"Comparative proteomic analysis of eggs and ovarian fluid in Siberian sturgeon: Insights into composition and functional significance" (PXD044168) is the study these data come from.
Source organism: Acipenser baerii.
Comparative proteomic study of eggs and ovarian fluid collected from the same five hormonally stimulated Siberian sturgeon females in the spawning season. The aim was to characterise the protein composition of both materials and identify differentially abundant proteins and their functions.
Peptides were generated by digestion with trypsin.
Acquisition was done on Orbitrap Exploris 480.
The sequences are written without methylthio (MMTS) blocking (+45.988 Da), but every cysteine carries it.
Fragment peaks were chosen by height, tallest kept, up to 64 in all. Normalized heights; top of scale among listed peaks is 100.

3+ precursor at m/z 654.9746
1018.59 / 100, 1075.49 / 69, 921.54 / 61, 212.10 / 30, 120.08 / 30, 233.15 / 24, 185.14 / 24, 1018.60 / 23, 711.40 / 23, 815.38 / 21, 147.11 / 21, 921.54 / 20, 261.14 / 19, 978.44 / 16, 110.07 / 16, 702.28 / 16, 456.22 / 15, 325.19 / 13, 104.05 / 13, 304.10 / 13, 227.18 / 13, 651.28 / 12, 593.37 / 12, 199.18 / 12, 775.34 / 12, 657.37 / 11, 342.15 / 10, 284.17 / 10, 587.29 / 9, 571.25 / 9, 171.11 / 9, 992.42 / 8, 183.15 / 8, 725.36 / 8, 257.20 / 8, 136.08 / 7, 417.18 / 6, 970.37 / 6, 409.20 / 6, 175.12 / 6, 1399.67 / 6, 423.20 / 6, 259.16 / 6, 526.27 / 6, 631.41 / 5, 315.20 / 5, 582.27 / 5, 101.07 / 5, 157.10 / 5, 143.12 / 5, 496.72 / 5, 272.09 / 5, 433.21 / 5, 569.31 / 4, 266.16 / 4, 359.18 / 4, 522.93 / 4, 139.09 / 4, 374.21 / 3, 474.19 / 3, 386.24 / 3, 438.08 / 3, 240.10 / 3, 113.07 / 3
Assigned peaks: 1075.49 is y9 | 120.08 is immonium F | 815.38 is y7 | 978.44 is y8 | 110.07 is immonium H | 702.28 is y6 | 456.22 is y4 | 325.19 is int PNL | 104.05 is immonium M | 304.10 is int GMD | 775.34 is b7 | 284.17 is y2 | 571.25 is y5 | 171.11 is b2 | 136.08 is immonium Y | 417.18 is b4 | 1399.67 is y12 | 143.12 is a2 | 266.16 is y2-H2O
Peptide matches:
* IGMDFPNLPYLMDGDHK | confident, 99%
PTMs: none | Precursor error: +0.2 ppm | Explained intensity: 34% | Bonds covered: 11 of 16 | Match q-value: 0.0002 | From protein: glutathione transferase (GSTM3, A0AAD8CIZ8) | Position in protein: 53-69